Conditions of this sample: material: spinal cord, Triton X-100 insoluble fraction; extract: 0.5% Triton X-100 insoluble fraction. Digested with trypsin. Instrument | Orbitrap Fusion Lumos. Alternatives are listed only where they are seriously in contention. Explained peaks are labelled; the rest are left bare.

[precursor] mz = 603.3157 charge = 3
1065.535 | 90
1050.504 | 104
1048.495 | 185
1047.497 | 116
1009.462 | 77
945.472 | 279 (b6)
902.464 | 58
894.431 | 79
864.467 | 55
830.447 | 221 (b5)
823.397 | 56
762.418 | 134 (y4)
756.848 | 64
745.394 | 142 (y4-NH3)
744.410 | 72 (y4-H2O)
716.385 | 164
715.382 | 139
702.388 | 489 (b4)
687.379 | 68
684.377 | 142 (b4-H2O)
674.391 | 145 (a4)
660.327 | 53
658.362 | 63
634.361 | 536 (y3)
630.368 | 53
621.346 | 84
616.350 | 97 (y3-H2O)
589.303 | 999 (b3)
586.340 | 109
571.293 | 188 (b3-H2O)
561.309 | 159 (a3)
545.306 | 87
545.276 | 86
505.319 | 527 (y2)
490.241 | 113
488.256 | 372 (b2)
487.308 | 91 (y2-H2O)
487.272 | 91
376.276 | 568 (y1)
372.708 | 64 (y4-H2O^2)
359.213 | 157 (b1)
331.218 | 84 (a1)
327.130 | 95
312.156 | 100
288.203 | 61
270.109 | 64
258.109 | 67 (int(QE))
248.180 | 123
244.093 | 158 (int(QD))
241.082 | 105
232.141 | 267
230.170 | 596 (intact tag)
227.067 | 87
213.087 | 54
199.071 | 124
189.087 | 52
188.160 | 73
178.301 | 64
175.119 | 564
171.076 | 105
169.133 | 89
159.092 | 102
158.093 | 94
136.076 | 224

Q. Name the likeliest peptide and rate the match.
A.
* [+229.1629]-EETIQDTQEEK[+229.1629] - very high